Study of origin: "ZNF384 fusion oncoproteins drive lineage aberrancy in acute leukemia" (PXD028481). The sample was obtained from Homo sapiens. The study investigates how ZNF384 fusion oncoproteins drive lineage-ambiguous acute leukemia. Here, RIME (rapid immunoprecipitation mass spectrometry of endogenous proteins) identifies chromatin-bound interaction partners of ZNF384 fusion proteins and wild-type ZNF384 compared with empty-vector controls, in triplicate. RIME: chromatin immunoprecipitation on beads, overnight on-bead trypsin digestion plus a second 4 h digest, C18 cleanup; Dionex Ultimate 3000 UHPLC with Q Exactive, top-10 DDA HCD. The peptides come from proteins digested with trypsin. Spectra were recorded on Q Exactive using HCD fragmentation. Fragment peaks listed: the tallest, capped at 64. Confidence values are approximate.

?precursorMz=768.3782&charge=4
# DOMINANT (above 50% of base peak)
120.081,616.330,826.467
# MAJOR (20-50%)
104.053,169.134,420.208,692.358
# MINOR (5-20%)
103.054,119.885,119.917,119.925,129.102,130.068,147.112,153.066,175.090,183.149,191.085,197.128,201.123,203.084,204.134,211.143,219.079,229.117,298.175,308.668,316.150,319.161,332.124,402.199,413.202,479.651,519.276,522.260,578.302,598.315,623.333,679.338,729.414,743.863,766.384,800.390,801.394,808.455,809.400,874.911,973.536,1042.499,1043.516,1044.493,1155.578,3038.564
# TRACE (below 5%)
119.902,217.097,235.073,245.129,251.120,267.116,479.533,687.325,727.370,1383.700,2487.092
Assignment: MAPVGTDKELSDLLDFSM[Oxidation]MFPLPVTN[Deamidated]GK
Confidence: 0.30
Close rivals: MAPVGTDKELSDLLDFSMM[Oxidation]FPLPVTN[Deamidated]GK 0.30; M[Oxidation]APVGTDKELSDLLDFSMMFPLPVTN[Deamidated]GK 0.30
Species: Homo sapiens; Neutral mass: 3069.484 Da
Fragment annotation for the first candidate: 120.081 (imm(F)); 616.330 (y6); 826.467 (y8); 104.053 (imm(M)); 420.208 (y4); 169.134 (int(PV-28)); 175.090 (a2); 183.149 (int(PL-28)); 973.536 (y9); 211.143 (int(PL)); 197.128 (int(PV)); 598.315 (y6-18); 413.202 (int(PVTN[Deamidated])); 129.102 (y1-18); 204.134 (y2); 319.161 (y3); 203.084 (b2); 729.414 (y7); 229.117 (int(DL)); 308.668 (y6^2); 800.390 (b8); 316.150 (int(LSD)); 402.199 (y4-18); 298.175 (int(PVT)); 201.123 (int(LS)); 519.276 (y5); 679.338 (b13^2); 147.112 (y1); 808.455 (y8-18); 245.129 (int(FP)); 727.370 (b14-17^2); 235.073 (int(SM[Oxidation]))